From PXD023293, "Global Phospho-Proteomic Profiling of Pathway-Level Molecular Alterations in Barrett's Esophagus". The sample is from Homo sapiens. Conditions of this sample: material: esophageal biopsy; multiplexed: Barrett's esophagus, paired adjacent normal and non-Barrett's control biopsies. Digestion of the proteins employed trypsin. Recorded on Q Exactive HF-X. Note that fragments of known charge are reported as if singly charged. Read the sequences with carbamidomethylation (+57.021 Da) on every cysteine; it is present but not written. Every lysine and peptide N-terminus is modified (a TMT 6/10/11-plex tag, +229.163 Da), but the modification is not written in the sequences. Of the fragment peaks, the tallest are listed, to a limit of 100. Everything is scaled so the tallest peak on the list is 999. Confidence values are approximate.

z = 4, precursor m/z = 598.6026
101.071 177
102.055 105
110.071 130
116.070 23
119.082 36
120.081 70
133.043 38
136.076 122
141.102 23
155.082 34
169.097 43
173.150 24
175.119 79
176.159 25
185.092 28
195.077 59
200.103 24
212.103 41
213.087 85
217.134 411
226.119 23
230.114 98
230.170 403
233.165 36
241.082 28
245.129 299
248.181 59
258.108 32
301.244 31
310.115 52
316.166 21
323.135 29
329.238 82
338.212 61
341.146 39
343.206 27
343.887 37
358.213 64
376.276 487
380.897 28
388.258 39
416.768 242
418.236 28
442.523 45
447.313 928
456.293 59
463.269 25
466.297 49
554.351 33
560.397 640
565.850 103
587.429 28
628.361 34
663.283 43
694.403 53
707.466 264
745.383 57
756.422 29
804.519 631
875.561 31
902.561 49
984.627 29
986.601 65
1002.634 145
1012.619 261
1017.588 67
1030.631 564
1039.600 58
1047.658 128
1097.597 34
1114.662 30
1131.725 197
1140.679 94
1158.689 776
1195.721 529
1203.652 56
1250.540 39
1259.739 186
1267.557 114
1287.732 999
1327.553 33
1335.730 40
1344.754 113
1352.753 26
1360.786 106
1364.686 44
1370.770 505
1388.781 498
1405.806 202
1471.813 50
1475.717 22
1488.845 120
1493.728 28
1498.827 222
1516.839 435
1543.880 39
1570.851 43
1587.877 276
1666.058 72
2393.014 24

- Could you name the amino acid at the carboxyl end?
  It is lysine (K).

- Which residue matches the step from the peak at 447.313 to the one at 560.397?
  Gap 113.084: leucine or isoleucine (L/I), residue mass 113.084.

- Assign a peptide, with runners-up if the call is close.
    KSTGPTQETQAPFIAK - very high

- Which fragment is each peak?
  101.071 is immonium Q; 102.055 is immonium E; 120.081 is immonium F; 141.102 is int AP-CO; 155.082 is int GP; 169.097 is int AP; 200.103 is int QA; 212.103 is int TQ-H2O; 217.134 is int PF-CO; 230.114 is int TQ; 230.170 is tag ion; 245.129 is int PF; 258.108 is int QE; 316.166 is int APF; 358.213 is int PFI; 376.276 is y1; 388.258 is b3^2; 416.768 is b4^2; 447.313 is y2; 456.293 is b5-H2O^2; 560.397 is y3; 587.429 is b1; 707.466 is y4; 804.519 is y5; 875.561 is y6; 1002.634 is a6; 1012.619 is b6-H2O; 1030.631 is b6; 1140.679 is b7-H2O; 1158.689 is b7; 1259.739 is a8; 1287.732 is b8; 1360.786 is a9; 1370.770 is b9-H2O; 1388.781 is b9; 1488.845 is a10; 1498.827 is b10-H2O; 1516.839 is b10; 1570.851 is b11-NH3; 1587.877 is b11

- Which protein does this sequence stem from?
  Zinc finger protein 185 (ZNF185, O15231), residues 202 to 217.

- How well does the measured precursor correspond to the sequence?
  The expected m/z is 598.6017, making the error +1.5 ppm.